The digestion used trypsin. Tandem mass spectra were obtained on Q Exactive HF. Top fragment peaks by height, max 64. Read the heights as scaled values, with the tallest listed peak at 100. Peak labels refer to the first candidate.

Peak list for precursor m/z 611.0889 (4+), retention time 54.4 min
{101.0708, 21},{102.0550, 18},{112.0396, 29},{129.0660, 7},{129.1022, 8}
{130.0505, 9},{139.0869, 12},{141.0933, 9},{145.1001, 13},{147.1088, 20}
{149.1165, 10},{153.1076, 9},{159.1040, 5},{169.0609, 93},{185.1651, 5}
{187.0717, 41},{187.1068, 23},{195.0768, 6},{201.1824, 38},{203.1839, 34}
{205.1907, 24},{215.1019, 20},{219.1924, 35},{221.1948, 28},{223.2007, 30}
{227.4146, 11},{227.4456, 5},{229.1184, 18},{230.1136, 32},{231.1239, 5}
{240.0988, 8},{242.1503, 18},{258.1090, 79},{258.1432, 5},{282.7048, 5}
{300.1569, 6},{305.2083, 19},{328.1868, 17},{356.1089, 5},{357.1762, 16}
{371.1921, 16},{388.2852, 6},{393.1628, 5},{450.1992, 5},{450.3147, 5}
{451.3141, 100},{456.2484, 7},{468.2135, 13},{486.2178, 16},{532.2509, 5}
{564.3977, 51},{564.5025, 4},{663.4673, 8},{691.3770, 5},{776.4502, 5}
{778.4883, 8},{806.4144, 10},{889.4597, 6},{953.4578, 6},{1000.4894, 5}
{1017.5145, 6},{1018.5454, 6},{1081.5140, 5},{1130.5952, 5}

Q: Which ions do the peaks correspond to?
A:
101.0708  imm(Q)
102.0550  a1
129.0660  internal GA
130.0505  b1
169.0609  b2-18
187.0717  b2
187.1068  internal DV-28
215.1019  internal DV
229.1184  internal LD
230.1136  a3
240.0988  b3-18
242.1503  internal LQ
258.1090  b3
282.7048  y2^2
300.1569  internal ALD
328.1868  internal LDV
357.1762  internal GALD
371.1921  b4
451.3141  y1
468.2135  b5-18
486.2178  b5
564.3977  y2
663.4673  y3
778.4883  y4
806.4144  internal K[+304.2054]EED

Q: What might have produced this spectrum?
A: [+42.0106]-SGALDVLQM[+15.9949]K[+304.2054]EEDVLK[+304.2054]
P(correct): 99%
Runners-up: n/a

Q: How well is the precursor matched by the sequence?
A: The calculated m/z comes out at 611.0909, for an error of -3.3 ppm.